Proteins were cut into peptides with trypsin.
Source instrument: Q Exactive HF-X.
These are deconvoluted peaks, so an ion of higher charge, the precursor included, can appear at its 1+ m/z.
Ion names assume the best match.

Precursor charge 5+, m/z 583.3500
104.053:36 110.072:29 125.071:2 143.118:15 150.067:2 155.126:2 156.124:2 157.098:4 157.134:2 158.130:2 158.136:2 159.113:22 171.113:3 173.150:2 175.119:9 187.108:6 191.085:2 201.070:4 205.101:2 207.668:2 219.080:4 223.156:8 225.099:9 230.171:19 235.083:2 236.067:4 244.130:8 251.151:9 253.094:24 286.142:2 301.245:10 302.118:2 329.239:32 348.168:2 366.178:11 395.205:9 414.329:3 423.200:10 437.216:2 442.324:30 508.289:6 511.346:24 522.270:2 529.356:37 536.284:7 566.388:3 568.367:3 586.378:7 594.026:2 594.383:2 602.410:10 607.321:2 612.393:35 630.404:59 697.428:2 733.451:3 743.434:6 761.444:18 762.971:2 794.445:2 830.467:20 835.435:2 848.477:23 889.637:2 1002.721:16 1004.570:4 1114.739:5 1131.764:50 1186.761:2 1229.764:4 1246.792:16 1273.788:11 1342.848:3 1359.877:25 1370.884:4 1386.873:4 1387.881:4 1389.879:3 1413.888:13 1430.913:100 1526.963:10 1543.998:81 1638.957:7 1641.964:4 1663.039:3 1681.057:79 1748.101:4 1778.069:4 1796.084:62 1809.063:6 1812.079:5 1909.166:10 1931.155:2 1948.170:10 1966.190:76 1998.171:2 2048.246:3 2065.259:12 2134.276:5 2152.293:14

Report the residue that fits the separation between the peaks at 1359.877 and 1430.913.
A difference of 71.036 is observed; it matches alanine (A), residue mass 71.037.

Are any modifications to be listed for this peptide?
Yes, this peptide has a TMT 6/10/11-plex tag on the N-terminus, a TMT 6/10/11-plex tag on K18 and a TMT 6/10/11-plex tag on K19.

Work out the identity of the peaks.
175.12 [y_1 +R], 889.64 [y_3 +K[+229.1629]K[+229.1629]], 1002.72 [y_4 +I], 1131.76 [y_5 +E], 566.39 [y_5^2], 1246.79 [y_6 +D], 1359.88 [y_7 +L], 1430.91 [y_8 +A], 1544.00 [y_9 +L], 1681.06 [y_10 +H], 1796.08 [y_11 +D], 1909.17 [y_12 +I], 1966.19 [y_13 +G], 2065.26 [y_14 +V], 2152.29 [y_15 +S], 329.24 [b_1 +[+229.1629]-V], 442.32 [b_2 +I], 529.36 [b_3 +S], 630.40 [b_4 +T], 761.44 [b_5 +M], 848.48 [b_6 +S], 1004.57 [b_8 +VG], 1114.74 [y_5-NH3], 1229.76 [y_6-NH3], 1342.85 [y_7-NH3], 1413.89 [y_8-NH3], 1526.96 [y_9-NH3], 1663.04 [y_10-H2O], 1778.07 [y_11-H2O], 1948.17 [y_13-H2O], 2048.25 [y_14-NH3], 2134.28 [y_15-H2O], 511.35 [b_3-H2O], 612.39 [b_4-H2O], 743.43 [b_5-H2O], 830.47 [b_6-H2O], 301.25 [a_1], 414.33 [a_2], 602.41 [a_4], 733.45 [a_5], 143.12 [internal GI-CO], 157.10 [internal VG], 159.11 [internal SV-CO], 171.11 [internal GI], 187.11 [internal SV], 191.09 [internal MS-CO], 201.07 [internal MS-H2O], 219.08 [internal MS], 223.16 [internal HL-CO], 225.10 [internal DH-CO], 244.13 [internal SVG], 251.15 [internal HL], 253.09 [internal DH], 286.14 [internal GID], 366.18 [internal IDH], 423.20 [internal GIDH], 437.22 [internal DHLA], 104.05 [immonium M], 110.07 [immonium H], 230.17 [intact tag]

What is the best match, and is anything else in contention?
[+229.1629]-VISTMSVGIDHLALDEIK[+229.1629]K[+229.1629]R (confidence 99%)